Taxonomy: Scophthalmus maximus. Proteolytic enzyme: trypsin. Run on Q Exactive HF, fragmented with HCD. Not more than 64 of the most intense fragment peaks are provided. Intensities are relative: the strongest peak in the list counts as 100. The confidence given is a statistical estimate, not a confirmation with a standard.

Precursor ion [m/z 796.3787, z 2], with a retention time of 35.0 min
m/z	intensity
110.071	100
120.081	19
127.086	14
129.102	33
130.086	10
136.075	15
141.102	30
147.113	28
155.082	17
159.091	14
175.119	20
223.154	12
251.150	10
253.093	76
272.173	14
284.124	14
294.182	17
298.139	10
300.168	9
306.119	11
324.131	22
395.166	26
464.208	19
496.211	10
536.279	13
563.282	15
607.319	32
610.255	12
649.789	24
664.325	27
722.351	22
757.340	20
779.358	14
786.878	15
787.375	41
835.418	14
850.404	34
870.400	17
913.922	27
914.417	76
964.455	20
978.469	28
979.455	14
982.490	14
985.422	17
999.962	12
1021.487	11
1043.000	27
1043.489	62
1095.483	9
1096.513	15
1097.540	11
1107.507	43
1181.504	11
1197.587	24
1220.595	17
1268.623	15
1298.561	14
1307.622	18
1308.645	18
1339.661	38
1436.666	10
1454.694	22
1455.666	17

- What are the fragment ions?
  immonium H 110.071
immonium F 120.081
y1-H2O 129.102
y1-NH3 130.086
y1 147.113
b2 253.093
y2 294.182
b3-H2O 306.119
b3 324.131
b4 395.166
b5 496.211
y5 536.279
y6 607.319
b6 610.255
b13²⁺ 649.789
y7 722.351
b7 757.340
p-H2O²⁺ 787.375
y8 835.418
b8 870.400
y9 982.490
b9 985.422
b11-H2O 1095.483
y11 1197.587
y12 1268.623
b13 1298.561
y13 1339.661
y14-H2O 1436.666
y14 1454.694

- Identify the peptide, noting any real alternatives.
  HDAATNFIDAGNAFK
Probability correct: 0.99